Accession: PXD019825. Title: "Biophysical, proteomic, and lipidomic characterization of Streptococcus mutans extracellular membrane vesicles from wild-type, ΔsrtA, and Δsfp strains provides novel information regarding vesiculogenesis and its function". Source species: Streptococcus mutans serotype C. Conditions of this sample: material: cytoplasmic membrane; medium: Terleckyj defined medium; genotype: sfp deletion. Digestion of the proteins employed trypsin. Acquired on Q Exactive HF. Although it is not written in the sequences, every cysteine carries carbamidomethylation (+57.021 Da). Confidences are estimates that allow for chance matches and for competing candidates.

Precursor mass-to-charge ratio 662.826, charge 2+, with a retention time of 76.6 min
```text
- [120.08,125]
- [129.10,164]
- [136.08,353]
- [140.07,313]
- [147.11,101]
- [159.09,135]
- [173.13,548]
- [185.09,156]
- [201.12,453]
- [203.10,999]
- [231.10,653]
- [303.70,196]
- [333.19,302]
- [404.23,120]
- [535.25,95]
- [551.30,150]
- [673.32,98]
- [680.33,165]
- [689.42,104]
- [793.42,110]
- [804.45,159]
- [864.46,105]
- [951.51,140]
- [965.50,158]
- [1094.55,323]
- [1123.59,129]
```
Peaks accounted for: 203.10 = a2; 231.10 = b2; 1094.55 = y9; 333.19 = y2; 680.33 = y5; 129.10 = y1-H2O; 965.50 = y8; 551.30 = y4; 159.09 = immonium W; 120.08 = immonium F; 404.23 = y3; 793.42 = y6; 864.46 = y7; 147.11 = y1
Proposed peptides: {"TEETALEFAWK": "99%"}
Molecular formula: C61H89N13O20; Calculated monoisotopic mass: 1323.6347 Da; Share of listed intensity explained: 57%; Bond coverage: 9 of 10; From protein: Bifunctional purine biosynthesis protein PurH (purH, Q8DWK8); Location: 401-411; Species: Streptococcus mutans; Precursor neutral mass: 1323.637 Da; Order not fixed by the main ion series: T1-E2